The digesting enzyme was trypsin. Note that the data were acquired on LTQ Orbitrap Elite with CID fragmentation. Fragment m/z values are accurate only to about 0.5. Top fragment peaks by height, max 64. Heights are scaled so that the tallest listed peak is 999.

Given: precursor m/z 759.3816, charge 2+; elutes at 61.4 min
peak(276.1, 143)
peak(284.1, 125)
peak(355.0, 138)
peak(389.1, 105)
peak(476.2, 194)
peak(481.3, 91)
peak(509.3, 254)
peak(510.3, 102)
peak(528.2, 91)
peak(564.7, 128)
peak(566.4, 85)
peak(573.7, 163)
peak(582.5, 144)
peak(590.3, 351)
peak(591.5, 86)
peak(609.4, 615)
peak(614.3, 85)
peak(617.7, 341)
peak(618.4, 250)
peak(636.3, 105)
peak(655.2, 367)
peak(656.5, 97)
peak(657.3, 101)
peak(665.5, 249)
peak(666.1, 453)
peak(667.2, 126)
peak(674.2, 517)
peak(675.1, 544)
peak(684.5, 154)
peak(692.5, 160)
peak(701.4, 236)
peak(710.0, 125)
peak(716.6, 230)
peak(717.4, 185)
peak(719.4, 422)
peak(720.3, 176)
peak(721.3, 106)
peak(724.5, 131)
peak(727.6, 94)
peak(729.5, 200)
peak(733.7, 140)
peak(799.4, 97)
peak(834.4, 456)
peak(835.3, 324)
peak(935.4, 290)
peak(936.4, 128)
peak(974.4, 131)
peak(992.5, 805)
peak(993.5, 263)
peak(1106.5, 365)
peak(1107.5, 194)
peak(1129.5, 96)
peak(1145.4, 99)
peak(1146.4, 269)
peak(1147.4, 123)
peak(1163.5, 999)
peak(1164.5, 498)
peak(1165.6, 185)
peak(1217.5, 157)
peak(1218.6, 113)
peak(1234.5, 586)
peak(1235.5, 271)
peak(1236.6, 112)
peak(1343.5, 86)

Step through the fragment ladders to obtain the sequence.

The precursor has m/z 759.3816 and charge 2+, which gives a neutral mass of 1516.749 Da.

In the y series, reading runs from the C-terminus and begins at water plus a proton (19.018):
y2 276.1: +257.1 = a gap that could be A + W, or E + K/Q, or R + T
y3 389.1: +113.0 = L/I
y4 476.2: +87.1 = S
y5 590.3: +114.1 = N
y6 719.4: +129.1 = E
y7 834.4: +115.0 = D
y8 935.4: +101.0 = T
y9 992.5: +57.1 = G
y10 1106.5: +114.0 = N
y11 1163.5: +57.0 = G
y12 1234.5: +71.0 = A
From the final y ion to the full peptide (MH+): 283.3 = a gap that could be P + W

b fragments, read from the N-terminus, starting with one proton (1.007):
b ion 284.1: +283.1 = a gap that could be P + W
b ion 684.5: +400.4 = an open gap
b ion 799.4: +114.9 = D
b ion 1129.5: +330.1 = an open gap
b ion 1343.5: +214.0 = a gap that could be D + V, or L/I + T
How far from the last b ion to MH+ minus water? 156.2 = R

Joining the ladders at b 1343.5 and y 276.1: 100.8 = T

The steps fix [283.1 Da]AGNGTDENSLTR, where a mass stands for residues that they leave open. Leu and Ile weigh the same, so both are written L.

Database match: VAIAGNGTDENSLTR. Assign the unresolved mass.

Gap 283.1 -> VAI (283.190)
Its calculated mass is 1516.748 Da, and the precursor gives 1516.749.

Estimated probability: 0.99
Assignments: 276.1 y2, 389.1 y3, 476.2 y4, 590.3 y5, 719.4 y6, 834.4 y7, 935.4 y8, 992.5 y9, 1106.5 y10, 1163.5 y11, 582.5 y11^2, 1234.5 y12, 617.7 y12^2, 674.2 y13^2, 710.0 y14^2, 284.1 b3, 684.5 b8, 799.4 b9, 1129.5 b12, 1343.5 b14, 1217.5 y12-17, 509.3 b6-17, 566.4 b7-17, 510.3 b6-17 M+1, 591.5 y5 M+1, 720.3 y6 M+1, 936.4 y8 M+1, 993.5 y9 M+1, 1107.5 y10 M+1, 1164.5 y11 M+1, 1218.6 y12-17 M+1, 1235.5 y12 M+1